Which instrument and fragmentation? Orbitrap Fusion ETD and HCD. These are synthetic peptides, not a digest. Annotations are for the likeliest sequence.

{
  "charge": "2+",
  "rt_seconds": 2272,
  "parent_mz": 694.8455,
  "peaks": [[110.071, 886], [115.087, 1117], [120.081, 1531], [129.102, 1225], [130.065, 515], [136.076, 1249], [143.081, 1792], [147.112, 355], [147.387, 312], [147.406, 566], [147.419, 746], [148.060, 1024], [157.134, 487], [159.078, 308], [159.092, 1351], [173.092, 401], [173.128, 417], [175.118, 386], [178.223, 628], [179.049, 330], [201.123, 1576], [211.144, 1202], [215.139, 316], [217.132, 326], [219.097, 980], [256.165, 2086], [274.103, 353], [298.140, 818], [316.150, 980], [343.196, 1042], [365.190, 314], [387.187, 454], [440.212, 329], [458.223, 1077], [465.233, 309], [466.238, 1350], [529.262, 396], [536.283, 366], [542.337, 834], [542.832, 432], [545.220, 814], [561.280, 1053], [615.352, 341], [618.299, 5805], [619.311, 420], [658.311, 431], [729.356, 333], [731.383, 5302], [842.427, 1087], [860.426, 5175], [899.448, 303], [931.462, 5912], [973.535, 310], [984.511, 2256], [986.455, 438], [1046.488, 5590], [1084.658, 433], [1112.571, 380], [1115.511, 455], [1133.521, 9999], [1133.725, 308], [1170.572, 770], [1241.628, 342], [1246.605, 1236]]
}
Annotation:
a2	115.087
b2	143.081
y1	148.060
imm. W	159.092
int LS-CO	173.128
int LS	201.123
y2	219.097
b3	256.165
int SDA	274.103
int LSD-H2O	298.140
int LSD	316.150
b4	343.196
int ALSD	387.187
b5-H2O	440.212
b5	458.223
y8++	466.238
b6	529.262
y4	561.280
y5	618.299
y5 13C	619.311
y6	731.383
y7	860.426
y8	931.462
b10	984.511
y9	1046.488
y10-H2O	1115.511
y10	1133.521
b12	1241.628
y11	1246.605
What it could be:
  AALSDAELGRWAE (very high, 99%)
Intensity explained: 75%; Bond coverage: 11 of 12; Observed mass: 1387.676 Da; Residues the ladder does not order: none